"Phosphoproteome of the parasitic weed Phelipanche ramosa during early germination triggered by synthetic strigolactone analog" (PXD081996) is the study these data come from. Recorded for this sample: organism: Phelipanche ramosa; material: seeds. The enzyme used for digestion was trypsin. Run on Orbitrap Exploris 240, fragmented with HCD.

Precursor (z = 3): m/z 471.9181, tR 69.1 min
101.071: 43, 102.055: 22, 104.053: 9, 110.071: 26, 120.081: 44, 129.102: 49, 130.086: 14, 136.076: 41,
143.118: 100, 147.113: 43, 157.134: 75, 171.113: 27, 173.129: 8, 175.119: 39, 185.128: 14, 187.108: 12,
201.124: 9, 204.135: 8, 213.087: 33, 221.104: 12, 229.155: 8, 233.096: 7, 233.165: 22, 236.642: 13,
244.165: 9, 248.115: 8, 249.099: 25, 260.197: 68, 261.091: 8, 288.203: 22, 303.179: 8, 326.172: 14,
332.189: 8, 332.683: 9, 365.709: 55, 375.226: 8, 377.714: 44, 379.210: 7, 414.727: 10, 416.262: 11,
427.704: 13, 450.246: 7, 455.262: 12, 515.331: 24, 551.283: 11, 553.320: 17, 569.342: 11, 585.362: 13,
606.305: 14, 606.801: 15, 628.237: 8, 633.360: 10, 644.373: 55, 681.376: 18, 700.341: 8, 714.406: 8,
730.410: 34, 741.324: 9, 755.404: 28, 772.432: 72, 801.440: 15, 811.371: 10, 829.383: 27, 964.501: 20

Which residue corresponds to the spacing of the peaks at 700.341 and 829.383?
Here the gap is 129.042, a match for glutamate (E) with its residue mass of 129.043.

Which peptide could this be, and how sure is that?
ALQHYSELPDIK (0.99)

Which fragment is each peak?
101.07,imm. Q
102.06,imm. E
110.07,imm. H
129.10,y1-H2O+
130.09,y1-NH3+
136.08,imm. Y
147.11,y1+
157.13,a2+
185.13,b2+
236.64,y4++
260.20,y2+
326.17,int. LPD
375.23,y3+
379.21,int. LQH
450.25,b4+
551.28,y9++
585.36,y5+
606.31,y10-H2O++
606.80,y10-NH3++
700.34,b6+
714.41,y6+
801.44,y7+
811.37,b7-H2O+
829.38,b7+
964.50,y8+

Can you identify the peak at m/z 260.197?
m/z 260.197 is due to y2+, that is, the last 2 residues (IK), charge 1+.

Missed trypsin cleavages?
Zero.

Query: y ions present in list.
y1, y2, y3, y4, y5, y6, y7, y8 and y9.